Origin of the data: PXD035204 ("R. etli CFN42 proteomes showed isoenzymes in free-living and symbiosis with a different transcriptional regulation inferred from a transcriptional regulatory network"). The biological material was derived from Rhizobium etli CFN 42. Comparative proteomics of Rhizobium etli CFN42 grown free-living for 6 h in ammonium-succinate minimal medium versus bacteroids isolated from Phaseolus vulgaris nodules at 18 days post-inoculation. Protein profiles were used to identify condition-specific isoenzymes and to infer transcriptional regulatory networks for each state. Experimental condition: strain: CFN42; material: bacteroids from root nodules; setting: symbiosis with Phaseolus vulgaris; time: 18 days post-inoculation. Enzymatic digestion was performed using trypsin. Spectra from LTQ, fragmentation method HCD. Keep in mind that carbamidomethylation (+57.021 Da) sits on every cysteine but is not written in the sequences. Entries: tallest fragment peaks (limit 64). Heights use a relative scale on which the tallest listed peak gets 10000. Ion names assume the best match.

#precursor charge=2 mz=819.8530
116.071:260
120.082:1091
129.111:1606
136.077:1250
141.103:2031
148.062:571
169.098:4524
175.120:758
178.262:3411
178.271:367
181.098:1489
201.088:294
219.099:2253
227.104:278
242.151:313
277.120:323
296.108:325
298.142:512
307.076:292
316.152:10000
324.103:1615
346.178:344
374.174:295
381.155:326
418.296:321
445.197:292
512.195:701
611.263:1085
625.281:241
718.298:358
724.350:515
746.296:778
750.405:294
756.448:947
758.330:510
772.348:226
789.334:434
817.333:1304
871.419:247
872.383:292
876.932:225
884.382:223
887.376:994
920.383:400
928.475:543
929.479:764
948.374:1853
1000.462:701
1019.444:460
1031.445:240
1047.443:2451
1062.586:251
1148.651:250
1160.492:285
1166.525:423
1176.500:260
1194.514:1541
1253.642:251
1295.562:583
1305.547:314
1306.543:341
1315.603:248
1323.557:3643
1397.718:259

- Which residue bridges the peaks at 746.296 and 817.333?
  Gap 71.037: alanine (A), residue mass 71.037.

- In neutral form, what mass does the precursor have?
  The value is 1637.691 Da, the product of (m/z − 1.00728) and 2.

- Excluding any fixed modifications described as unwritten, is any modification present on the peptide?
  Yes (deamidation on N4).

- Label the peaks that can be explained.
  316.152 y3, 169.098 internal PA, 1323.557 b11, 1047.443 b9, 219.099 y2, 141.103 internal PA-CO, 948.374 b8, 324.103 b2, 1194.514 b10, 817.333 b7, 136.077 Imm-Y, 120.082 Imm-F, 746.296 b6, 1295.562 a11, 148.062 y1, 298.142 y3-H2O, 1019.444 a9, 789.334 a7, 1166.525 a10, 920.383 a8, 718.298 a6, 1306.543 b11-H2O M+1, 381.155 internal N[Deamidated]GHA, 296.108 a2, 277.120 internal FE, 1305.547 b11-H2O, 374.174 internal FEP, 201.088 y2-H2O, 445.197 y4, 227.104 internal EP, 1176.500 b10-H2O, 1315.603 y12

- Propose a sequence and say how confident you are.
  YCIN[Deamidated]GHAMVFEPAE
Confidence: highly likely

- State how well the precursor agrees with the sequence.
  The calculated m/z comes out at 819.8500, for an error of +3.7 ppm.

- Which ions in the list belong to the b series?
  b2, b6, b7, b8, b9, b10 and b11.

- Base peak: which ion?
  Ion y3 is the peak at m/z 316.152: the last 3 residues (PAE), charge 1+.